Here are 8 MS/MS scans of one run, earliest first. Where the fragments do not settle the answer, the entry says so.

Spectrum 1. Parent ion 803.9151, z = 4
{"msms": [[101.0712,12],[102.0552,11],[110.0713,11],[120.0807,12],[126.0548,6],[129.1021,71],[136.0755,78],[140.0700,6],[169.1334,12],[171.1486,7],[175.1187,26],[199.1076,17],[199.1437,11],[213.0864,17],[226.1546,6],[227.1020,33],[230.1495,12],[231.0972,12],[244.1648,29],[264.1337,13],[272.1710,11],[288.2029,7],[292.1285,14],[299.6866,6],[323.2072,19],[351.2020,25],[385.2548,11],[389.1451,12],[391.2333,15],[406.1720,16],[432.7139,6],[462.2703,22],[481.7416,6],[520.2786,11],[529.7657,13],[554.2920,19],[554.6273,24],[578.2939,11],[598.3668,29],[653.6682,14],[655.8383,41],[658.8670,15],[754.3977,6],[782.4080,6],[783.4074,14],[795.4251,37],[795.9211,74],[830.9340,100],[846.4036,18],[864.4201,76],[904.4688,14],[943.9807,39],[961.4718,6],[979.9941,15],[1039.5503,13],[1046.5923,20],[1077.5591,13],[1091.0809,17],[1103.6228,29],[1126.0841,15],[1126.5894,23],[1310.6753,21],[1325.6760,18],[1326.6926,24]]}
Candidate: KYGGSVGSQPPPVAPEPGPVPSSPSQEPPTKR isolated at M+1
Estimated probability: 0.90
Fragment matches: {"175.1187": "y1", "598.3668": "y5", "299.6866": "y5^2+", "1039.5503": "y9", "520.2786": "y9^2+", "1126.5894": "y10", "1310.6753": "y12", "655.8383": "y12^2+", "782.4080": "y15^2+", "830.9340": "y16^2+", "554.2920": "y16^3+", "943.9807": "y18^2+", "1077.5591": "y21^2+", "1126.0841": "y22^2+", "783.4074": "y23^3+", "864.4201": "b9", "432.7139": "b9^2+", "961.4718": "b10", "529.7657": "b11^2+", "578.2939": "b12^2+", "1325.6760": "b14", "846.4036": "b9-H2O", "199.1076": "int. PT", "227.1020": "int. PE", "230.1495": "int. TK", "351.2020": "int. PGPV", "391.2333": "int. PPPV", "462.2703": "int. PPPVA", "101.0712": "imm. Q", "102.0552": "imm. E", "136.0755": "imm. Y", "554.6273": "y16^3+ iso1"}

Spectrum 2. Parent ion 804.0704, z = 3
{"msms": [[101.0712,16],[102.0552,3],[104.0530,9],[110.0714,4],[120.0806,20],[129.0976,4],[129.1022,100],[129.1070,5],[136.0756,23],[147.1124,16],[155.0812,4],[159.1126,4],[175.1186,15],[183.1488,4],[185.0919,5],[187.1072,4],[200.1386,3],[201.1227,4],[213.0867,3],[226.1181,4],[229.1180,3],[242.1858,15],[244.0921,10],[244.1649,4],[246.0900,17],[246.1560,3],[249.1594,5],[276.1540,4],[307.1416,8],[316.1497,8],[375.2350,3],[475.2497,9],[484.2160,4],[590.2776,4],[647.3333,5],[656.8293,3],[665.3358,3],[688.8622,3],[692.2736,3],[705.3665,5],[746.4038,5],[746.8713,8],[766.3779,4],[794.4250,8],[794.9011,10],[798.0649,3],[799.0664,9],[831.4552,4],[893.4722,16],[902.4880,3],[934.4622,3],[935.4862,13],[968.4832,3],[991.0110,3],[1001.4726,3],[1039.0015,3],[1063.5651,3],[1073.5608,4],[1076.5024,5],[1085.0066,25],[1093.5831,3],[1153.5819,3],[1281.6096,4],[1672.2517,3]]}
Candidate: KLERYLKGENPFTDSPEEEK isolated at M+1
Estimated probability: 0.60
Competing matches: none of these, probability 0.40
Fragment matches: {"147.1124": "y1", "276.1540": "y2", "316.1497": "y5^2+", "242.1858": "b2", "129.1022": "y1-H2O", "307.1416": "y5-H2O^2+", "798.0649": "precursor-NH3^3+", "102.0552": "imm. E", "120.0806": "imm. F", "136.0756": "imm. Y"}

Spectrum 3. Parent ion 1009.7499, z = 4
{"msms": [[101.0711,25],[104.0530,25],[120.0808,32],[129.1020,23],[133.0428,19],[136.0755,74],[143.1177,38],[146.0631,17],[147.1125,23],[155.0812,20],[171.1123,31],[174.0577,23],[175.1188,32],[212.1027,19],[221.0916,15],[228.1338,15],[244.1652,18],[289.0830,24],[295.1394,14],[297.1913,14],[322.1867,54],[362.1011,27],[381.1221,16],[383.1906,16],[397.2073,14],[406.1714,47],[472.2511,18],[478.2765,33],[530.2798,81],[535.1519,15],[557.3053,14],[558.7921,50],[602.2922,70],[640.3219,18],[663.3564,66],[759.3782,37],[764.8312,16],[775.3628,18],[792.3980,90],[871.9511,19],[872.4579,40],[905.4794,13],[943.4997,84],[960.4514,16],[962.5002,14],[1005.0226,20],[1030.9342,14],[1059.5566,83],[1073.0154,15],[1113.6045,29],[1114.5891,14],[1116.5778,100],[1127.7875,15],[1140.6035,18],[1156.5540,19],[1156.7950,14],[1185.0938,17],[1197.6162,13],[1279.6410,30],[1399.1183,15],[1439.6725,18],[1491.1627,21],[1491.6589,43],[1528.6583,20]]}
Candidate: YGGQPVPNFPSKLQVEPAVDTSGVQC[Carbamidomethyl]YGPGIEGQGVFR isolated at M+1
Estimated probability: 0.90
Fragment matches: {"175.1188": "y1", "322.1867": "y2", "478.2765": "y4", "663.3564": "y6", "792.3980": "y7", "905.4794": "y8", "962.5002": "y9", "1059.5566": "y10", "530.2798": "y10^2+", "1116.5778": "y11", "558.7921": "y11^2+", "1279.6410": "y12", "640.3219": "y12^2+", "1439.6725": "y13", "221.0916": "b2", "406.1714": "b4", "602.2922": "b6", "960.4514": "b9", "1005.0226": "b19^2+", "1185.0938": "b23^2+", "143.1177": "int. AV-CO", "155.0812": "int. GP", "171.1123": "int. AV", "212.1027": "int. PN", "228.1338": "int. QV", "381.1221": "int. C[Carbamidomethyl]YG", "383.1906": "int. PAVD", "397.2073": "int. VEPA", "101.0711": "imm. Q", "120.0808": "imm. F", "133.0428": "imm. C(cam)", "136.0755": "imm. Y"}

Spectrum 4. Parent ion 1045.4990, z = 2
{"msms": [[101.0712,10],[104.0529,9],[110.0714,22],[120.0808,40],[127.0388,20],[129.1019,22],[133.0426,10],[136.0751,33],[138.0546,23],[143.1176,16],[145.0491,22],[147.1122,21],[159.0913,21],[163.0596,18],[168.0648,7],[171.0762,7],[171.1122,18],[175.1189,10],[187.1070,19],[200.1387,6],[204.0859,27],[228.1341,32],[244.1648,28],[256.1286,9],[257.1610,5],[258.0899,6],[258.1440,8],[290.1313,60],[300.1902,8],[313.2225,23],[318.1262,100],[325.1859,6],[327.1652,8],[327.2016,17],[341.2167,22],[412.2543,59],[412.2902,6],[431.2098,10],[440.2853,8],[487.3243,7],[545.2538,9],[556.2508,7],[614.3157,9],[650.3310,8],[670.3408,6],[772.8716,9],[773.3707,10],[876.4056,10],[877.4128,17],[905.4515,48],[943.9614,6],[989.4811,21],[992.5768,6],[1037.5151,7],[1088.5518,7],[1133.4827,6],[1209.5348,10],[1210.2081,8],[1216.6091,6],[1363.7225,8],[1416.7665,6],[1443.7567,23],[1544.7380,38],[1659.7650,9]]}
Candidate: MWINPC[Carbamidomethyl]AQVIFDSDPAPK isolated at M+1
Estimated probability: 0.90
Fragment matches: {"147.1122": "y1", "244.1648": "y2", "412.2543": "y4", "614.3157": "y6", "876.4056": "y8", "1088.5518": "y10", "1216.6091": "y11", "1544.7380": "y14", "772.8716": "y14^2+", "318.1262": "b2", "431.2098": "b3", "545.2538": "b4", "129.1019": "y1-H2O", "290.1313": "a2", "200.1387": "int. IN-CO", "228.1341": "int. IN", "258.0899": "int. PC[Carbamidomethyl]", "325.1859": "int. INP", "341.2167": "int. QVI", "556.2508": "int. PC[Carbamidomethyl]AQV", "101.0712": "imm. Q", "104.0529": "imm. M", "120.0808": "imm. F", "133.0426": "imm. C(cam)", "159.0913": "imm. W", "773.3707": "y14^2+ iso1", "877.4128": "y8 iso1"}

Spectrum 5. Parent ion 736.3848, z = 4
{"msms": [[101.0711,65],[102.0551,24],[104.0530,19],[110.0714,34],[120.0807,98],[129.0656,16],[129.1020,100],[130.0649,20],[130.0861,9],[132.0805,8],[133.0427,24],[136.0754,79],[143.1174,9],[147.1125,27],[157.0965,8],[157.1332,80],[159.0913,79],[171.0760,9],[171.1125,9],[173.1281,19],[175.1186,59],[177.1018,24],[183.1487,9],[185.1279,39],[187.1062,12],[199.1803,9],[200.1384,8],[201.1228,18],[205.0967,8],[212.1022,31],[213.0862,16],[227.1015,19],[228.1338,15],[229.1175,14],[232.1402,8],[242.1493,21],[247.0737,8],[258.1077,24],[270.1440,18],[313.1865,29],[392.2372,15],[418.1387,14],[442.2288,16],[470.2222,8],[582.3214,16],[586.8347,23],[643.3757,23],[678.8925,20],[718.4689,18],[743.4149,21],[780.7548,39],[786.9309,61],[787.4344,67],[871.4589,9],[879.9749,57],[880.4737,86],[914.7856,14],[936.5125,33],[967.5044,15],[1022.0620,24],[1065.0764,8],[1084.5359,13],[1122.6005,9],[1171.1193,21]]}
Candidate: ALQEC[Carbamidomethyl]PNSGILWSEAIFLEARPQRR isolated at M+1
Estimated probability: 0.80
Competing matches: ALQEC[Carbamidomethyl]PN[Deamidated]SGILWSEAIFLEARPQRR, probability 0.10
Fragment matches, assuming the first: {"175.1186": "y1", "392.2372": "y6^2+", "586.8347": "y9^2+", "643.3757": "y10^2+", "678.8925": "y11^2+", "743.4149": "y12^2+", "786.9309": "y13^2+", "879.9749": "y14^2+", "936.5125": "y15^2+", "1065.0764": "y18^2+", "780.7548": "y20^3+", "185.1279": "b2", "313.1865": "b3", "442.2288": "b4", "871.4589": "y14-NH3^2+", "157.1332": "a2", "143.1174": "int. GI-CO", "171.1125": "int. GI", "212.1022": "int. PN", "242.1493": "int. LQ", "258.1077": "int. QE", "418.1387": "int. QEC[Carbamidomethyl]", "582.3214": "int. PNSGIL", "101.0711": "imm. Q", "102.0551": "imm. E", "120.0807": "imm. F", "133.0427": "imm. C(cam)", "159.0913": "imm. W", "787.4344": "y13^2+ iso1", "880.4737": "y14^2+ iso1"}

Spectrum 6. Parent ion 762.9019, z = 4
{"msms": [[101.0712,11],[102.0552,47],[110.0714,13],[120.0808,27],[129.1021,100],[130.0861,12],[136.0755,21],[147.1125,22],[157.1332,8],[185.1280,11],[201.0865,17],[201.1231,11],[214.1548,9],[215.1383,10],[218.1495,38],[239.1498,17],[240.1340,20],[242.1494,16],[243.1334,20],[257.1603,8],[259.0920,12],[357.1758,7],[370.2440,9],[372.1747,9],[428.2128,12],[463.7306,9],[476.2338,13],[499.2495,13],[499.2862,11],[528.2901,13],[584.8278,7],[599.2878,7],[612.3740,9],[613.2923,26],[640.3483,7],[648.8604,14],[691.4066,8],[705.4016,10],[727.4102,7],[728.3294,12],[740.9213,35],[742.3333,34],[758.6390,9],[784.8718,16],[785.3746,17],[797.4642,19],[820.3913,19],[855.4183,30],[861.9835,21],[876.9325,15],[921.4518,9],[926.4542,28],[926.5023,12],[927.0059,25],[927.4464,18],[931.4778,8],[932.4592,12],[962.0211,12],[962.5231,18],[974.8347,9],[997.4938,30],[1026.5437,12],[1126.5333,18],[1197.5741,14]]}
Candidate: KQIELEKADIQLALEEAEAALEHEEAK
Estimated probability: 0.99
Fragment matches: {"147.1125": "y1", "218.1495": "y2", "476.2338": "y4", "613.2923": "y5", "742.3333": "y6", "855.4183": "y7", "428.2128": "y7^2+", "926.4542": "y8", "463.7306": "y8^2+", "997.4938": "y9", "499.2495": "y9^2+", "1126.5333": "y10", "1197.5741": "y11", "599.2878": "y11^2+", "728.3294": "y13^2+", "784.8718": "y14^2+", "820.3913": "y15^2+", "876.9325": "y16^2+", "931.4778": "y25^3+", "257.1603": "b2", "370.2440": "b3", "499.2862": "b4", "612.3740": "b5", "528.2901": "b9^2+", "584.8278": "b10^2+", "648.8604": "b11^2+", "705.4016": "b12^2+", "740.9213": "b13^2+", "797.4642": "b14^2+", "861.9835": "b15^2+", "926.5023": "b16^2+", "962.0211": "b17^2+", "1026.5437": "b18^2+", "129.1021": "y1-H2O", "130.0861": "y1-NH3", "201.1231": "y2-NH3", "239.1498": "b2-H2O", "240.1340": "b2-NH3", "120.0808": "b2-H2O^2+", "640.3483": "b11-NH3^2+", "758.6390": "precursor-NH3^4+", "157.1332": "int. LA-CO", "185.1280": "int. LA", "201.0865": "int. EA", "214.1548": "int. QI-CO", "215.1383": "int. IE-CO", "242.1494": "int. QI", "243.1334": "int. IE", "259.0920": "int. EE", "357.1758": "int. DIQ", "372.1747": "int. ELE", "101.0712": "imm. Q", "102.0552": "imm. E", "110.0714": "imm. H", "785.3746": "y14^2+ iso1", "927.0059": "b16^2+ iso1", "962.5231": "b17^2+ iso1"}

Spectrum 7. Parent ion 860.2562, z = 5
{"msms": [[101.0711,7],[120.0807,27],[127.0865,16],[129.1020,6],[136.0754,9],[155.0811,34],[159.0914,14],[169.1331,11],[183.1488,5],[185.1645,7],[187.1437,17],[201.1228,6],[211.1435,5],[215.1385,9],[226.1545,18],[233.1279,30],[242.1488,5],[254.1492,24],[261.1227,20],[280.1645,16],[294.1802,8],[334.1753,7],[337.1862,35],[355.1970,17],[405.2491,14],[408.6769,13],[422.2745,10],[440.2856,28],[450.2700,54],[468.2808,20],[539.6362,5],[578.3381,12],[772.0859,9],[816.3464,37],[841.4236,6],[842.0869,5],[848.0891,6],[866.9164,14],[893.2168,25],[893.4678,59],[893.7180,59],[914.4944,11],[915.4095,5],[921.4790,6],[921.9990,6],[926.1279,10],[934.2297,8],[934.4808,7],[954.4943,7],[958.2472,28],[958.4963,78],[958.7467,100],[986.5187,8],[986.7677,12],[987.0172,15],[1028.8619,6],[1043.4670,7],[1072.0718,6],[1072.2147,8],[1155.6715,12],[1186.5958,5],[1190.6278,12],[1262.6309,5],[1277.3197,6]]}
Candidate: GPVTIPYPLFQSHVEDLYVEGLPEGIPFRRPSTYGIPR
Estimated probability: 0.60
Competing matches: none of these, probability 0.40
Fragment matches: {"539.6362": "y14^3+", "921.9990": "y16^2+", "1028.8619": "y27^3+", "1190.6278": "y31^3+", "1277.3197": "y33^3+", "155.0811": "b2", "254.1492": "b3", "355.1970": "b4", "468.2808": "b5", "337.1862": "b4-H2O", "450.2700": "b5-H2O", "127.0865": "a2", "226.1545": "a3", "440.2856": "a5", "334.1753": "int. YGI", "101.0711": "imm. Q", "120.0807": "imm. F", "136.0754": "imm. Y"}

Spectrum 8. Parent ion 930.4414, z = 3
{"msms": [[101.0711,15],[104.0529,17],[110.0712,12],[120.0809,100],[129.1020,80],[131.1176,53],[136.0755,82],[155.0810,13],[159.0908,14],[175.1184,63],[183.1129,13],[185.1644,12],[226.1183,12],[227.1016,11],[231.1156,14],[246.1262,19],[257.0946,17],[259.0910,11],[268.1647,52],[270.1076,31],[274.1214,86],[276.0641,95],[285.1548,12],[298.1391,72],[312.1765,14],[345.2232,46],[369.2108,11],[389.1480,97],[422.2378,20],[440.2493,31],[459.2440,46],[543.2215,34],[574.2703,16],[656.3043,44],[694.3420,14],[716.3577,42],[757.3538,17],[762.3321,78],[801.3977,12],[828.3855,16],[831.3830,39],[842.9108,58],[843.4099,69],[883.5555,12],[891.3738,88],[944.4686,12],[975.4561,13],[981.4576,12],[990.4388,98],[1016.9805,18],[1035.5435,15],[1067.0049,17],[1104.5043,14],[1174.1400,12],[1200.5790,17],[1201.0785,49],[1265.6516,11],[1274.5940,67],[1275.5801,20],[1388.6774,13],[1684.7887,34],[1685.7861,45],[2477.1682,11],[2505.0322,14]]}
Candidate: IC[Carbamidomethyl]DPGLTAFEPEALGNLVEGMDFHR isolated at M+1
Estimated probability: 0.90
Fragment matches: {"175.1184": "y1", "312.1765": "y2", "459.2440": "y3", "574.2703": "y4", "762.3321": "y6", "891.3738": "y7", "990.4388": "y8", "1274.5940": "y11", "694.3420": "y12^2+", "1684.7887": "y15", "842.9108": "y15^2+", "1067.0049": "y19^2+", "1200.5790": "y22^2+", "274.1214": "b2", "389.1480": "b3", "543.2215": "b5", "656.3043": "b6", "757.3538": "b7", "828.3855": "b8", "975.4561": "b9", "1104.5043": "b10", "1685.7861": "b16", "246.1262": "a2", "155.0810": "int. PG", "227.1016": "int. EP", "268.1647": "int. PGL", "270.1076": "int. DPG", "276.0641": "int. C[Carbamidomethyl]D", "285.1548": "int. LGN", "298.1391": "int. PEA", "369.2108": "int. PGLT", "440.2493": "int. PGLTA", "104.0529": "imm. M", "110.0712": "imm. H", "120.0809": "imm. F", "843.4099": "y15^2+ iso1", "1201.0785": "y22^2+ iso1"}

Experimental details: Species: Homo sapiens. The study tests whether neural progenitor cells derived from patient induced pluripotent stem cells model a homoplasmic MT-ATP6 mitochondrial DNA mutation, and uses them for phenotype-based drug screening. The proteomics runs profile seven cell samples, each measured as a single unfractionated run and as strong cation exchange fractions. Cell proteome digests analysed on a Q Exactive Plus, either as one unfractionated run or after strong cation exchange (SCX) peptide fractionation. The sample was digested using trypsin. Acquired with HCD fragmentation.